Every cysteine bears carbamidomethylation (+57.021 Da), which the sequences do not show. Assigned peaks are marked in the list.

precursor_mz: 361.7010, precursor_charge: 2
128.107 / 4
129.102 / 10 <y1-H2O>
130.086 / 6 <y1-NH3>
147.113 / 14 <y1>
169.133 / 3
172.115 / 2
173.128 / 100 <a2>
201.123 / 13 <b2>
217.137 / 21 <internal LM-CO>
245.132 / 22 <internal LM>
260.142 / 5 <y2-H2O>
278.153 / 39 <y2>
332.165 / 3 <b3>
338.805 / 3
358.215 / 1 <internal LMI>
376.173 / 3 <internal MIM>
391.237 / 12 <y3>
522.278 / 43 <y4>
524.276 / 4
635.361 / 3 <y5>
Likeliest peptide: SLMIMK
Certainty: confident, 99%
Chemical formula: C31H59N7O8S2
Precursor error: +1.1 ppm
Share of listed intensity explained: 95%
Cleavages seen: 5 of 5
Measured neutral mass: 721.387 Da

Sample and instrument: The sample was prepared from Homo sapiens. Tandem mass spectra were obtained by HCD.